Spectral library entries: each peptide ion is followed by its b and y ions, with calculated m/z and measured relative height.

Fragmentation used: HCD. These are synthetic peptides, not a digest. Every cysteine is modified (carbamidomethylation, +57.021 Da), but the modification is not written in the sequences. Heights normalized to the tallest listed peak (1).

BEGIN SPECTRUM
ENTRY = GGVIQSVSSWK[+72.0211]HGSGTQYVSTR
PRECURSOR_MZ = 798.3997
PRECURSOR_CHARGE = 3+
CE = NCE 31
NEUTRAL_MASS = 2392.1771
# mass	rel_int	Ion
115.050	0.021	b2
175.119	0.164	y1
214.119	1.000	b3
276.167	0.047	y2
327.203	0.281	b4
363.199	0.216	y3
427.722	0.002	y7 2+
455.261	0.088	b5
462.267	0.053	y4
542.293	0.049	b6
596.789	0.165	y11 2+
625.330	0.125	y5
641.362	0.025	b7
696.847	0.112	y12 2+
741.870	0.021	b14 2+
753.389	0.068	y6
770.381	0.022	b15 2+
789.887	0.165	y13 2+
833.403	0.126	y14 2+
854.437	0.047	y7
876.919	0.387	y15 2+
911.458	0.125	y8
926.453	0.202	y16 2+
969.969	0.677	y17 2+
998.490	0.091	y9
1001.505	0.002	b10
1016.000	0.022	b19 2+
1033.998	0.300	y18 2+
1055.512	0.360	y10
1059.516	0.011	b20 2+
1090.540	0.126	y19 2+
1110.040	0.006	b21 2+
1140.074	0.006	y20 2+
1192.571	0.361	y11
1392.687	0.090	y12
1395.702	0.004	b13
1482.734	0.002	b14
1578.766	0.034	y13
1665.798	0.006	y14
1752.830	0.007	y15
END SPECTRUM

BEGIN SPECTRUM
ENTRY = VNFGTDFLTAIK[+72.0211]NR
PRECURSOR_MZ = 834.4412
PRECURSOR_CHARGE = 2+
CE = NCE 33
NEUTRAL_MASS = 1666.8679
# mass	rel_int	Ion
175.119	1.000	y1
214.119	0.737	b2
289.162	0.105	y2
489.278	0.460	y3
602.362	0.257	y4
673.399	0.478	y5
774.447	0.894	y6
887.531	0.786	y7
1034.599	0.554	y8
1149.626	0.495	y9
1250.674	0.271	y10
1307.695	0.617	y11
1454.764	0.222	y12
END SPECTRUM

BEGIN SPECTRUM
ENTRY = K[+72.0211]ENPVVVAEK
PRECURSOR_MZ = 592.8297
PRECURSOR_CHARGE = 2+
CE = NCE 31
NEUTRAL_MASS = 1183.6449
# mass	rel_int	Ion
147.113	1.000	y1
276.155	0.237	y2
330.166	0.971	b2
347.193	0.622	y3
370.203	0.055	b6 2+
371.229	0.966	y7 2+
419.737	0.035	b7 2+
444.209	0.630	b3
446.261	0.343	y4
492.772	0.036	y9 2+
541.262	0.031	b4
545.329	0.278	y5
640.330	0.149	b5
644.398	0.024	y6
739.398	0.122	b6
741.451	0.738	y7
855.493	0.832	y8
984.536	0.132	y9
END SPECTRUM

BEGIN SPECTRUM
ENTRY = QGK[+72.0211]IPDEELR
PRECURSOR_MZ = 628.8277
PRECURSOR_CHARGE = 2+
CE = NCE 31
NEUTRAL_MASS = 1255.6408
# mass	rel_int	Ion
175.119	0.256	y1
186.087	0.072	b2
288.203	0.223	y2
356.187	0.018	b6 2+
379.688	0.035	y6 2+
386.203	0.285	b3
417.246	0.047	y3
436.230	0.012	y7 2+
499.287	0.051	b4
546.288	0.131	y4
661.315	0.034	y5
711.367	0.008	b6
758.368	1.000	y6
840.410	0.009	b7
871.452	0.177	y7
1071.568	0.023	y8
1128.589	0.029	y9
END SPECTRUM

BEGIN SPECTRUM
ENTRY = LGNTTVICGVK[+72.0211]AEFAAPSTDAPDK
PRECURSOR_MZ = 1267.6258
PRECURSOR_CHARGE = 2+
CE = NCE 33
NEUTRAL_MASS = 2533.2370
# mass	rel_int	Ion
147.113	0.052	y1
171.113	0.041	b2
285.156	0.134	b3
359.193	0.405	y3
386.203	0.082	b4
430.230	0.323	y4
545.257	0.077	y5
586.320	0.113	b6
646.304	0.151	y6
830.389	1.000	y8
901.426	0.340	y9
972.463	0.165	y10
1119.532	0.140	y11
1248.574	0.076	y12
1319.611	0.156	y13
1519.728	0.075	y14
END SPECTRUM

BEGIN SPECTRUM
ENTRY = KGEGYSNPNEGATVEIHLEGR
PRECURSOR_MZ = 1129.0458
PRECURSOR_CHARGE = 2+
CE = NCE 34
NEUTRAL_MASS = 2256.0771
# mass	rel_int	Ion
175.119	0.298	y1
232.140	0.299	y2
361.183	0.292	y3
611.326	0.465	y5
622.283	0.186	b6
724.410	0.364	y6
736.326	0.264	b7
1181.627	0.385	y11
1424.713	0.292	y13
1521.766	1.000	y14
1722.841	0.251	y16
END SPECTRUM

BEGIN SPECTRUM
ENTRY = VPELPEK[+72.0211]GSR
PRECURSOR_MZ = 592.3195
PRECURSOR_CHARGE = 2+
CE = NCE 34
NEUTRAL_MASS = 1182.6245
# mass	rel_int	Ion
175.119	0.069	y1
197.128	0.090	b2
262.151	0.007	y2
326.171	0.146	b3
373.196	0.119	y6 2+
429.738	0.066	y7 2+
439.255	0.036	b4
542.785	0.215	y9 2+
648.331	0.044	y5
745.384	1.000	y6
858.468	0.269	y7
987.511	0.258	y8
1084.563	0.109	y9
END SPECTRUM

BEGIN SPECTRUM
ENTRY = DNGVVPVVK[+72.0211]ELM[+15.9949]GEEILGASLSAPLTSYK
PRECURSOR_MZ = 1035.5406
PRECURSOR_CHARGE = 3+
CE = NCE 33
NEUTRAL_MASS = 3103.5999
# mass	rel_int	Ion
147.113	0.651	y1
199.108	1.000	y3 2+
287.099	0.215	b3
386.167	0.713	b4
397.208	0.174	y3
485.235	0.341	b5
490.277	0.248	y9 2+
708.393	0.616	y6
778.387	0.694	b14 2+
779.430	0.215	y7
780.425	0.283	b8
866.462	0.480	y8
868.459	0.244	y17 2+
1194.636	0.410	y12
END SPECTRUM

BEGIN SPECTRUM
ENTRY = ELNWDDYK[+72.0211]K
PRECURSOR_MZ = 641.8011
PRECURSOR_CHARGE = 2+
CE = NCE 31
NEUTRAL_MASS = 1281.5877
# mass	rel_int	Ion
147.113	0.564	y1
243.134	0.361	b2
313.163	0.158	y4 2+
347.229	0.637	y2
357.177	0.139	b3
463.716	0.073	y6 2+
510.292	0.354	y3
625.319	0.588	y4
740.346	1.000	y5
926.425	0.564	y6
936.373	0.058	b7
1040.468	0.641	y7
1153.552	0.024	y8
END SPECTRUM

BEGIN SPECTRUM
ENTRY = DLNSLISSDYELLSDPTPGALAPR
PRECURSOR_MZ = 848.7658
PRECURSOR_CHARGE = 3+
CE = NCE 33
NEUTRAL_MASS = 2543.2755
# mass	rel_int	Ion
175.119	0.104	y1
229.118	0.096	b2
272.172	0.073	y2
341.206	0.163	y7 2+
343.161	0.063	b3
343.209	0.058	y3
430.193	0.085	b4
440.256	0.023	y9 2+
456.293	0.033	y4
527.330	0.015	y5
543.277	0.094	b5
584.352	0.063	y6
656.361	0.053	b6
681.404	0.359	y7
743.393	0.017	b7
782.452	0.051	y8
879.505	1.000	y9
945.452	0.025	b9
994.532	0.113	y10
1081.564	0.288	y11
1108.516	0.011	b10
1194.648	0.075	y12
1237.558	0.044	b11
1307.732	0.038	y13
1436.774	0.017	y14
END SPECTRUM

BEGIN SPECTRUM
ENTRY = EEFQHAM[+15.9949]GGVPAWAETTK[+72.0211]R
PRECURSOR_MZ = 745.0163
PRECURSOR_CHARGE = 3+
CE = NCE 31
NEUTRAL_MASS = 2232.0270
# mass	rel_int	Ion
175.119	0.707	y1
259.092	0.204	b2
353.690	0.057	y5 2+
375.235	0.109	y2
445.179	0.007	b7 2+
476.283	0.104	y3
482.248	0.164	y7 2+
502.201	0.033	b9 2+
566.293	0.242	y9 2+
577.330	0.408	y4
600.261	0.189	b11 2+
615.828	0.246	y10 2+
671.278	0.069	b5
706.373	0.487	y5
742.315	0.160	b6
777.410	1.000	y6
850.415	0.082	y15 2+
889.351	0.012	b7
914.444	0.069	y16 2+
963.489	0.576	y7
1003.394	0.074	b9
1034.526	0.152	y8
1102.462	0.204	b10
1131.579	0.735	y9
1199.515	0.053	b11
1230.648	0.115	y10
1270.552	0.167	b12
END SPECTRUM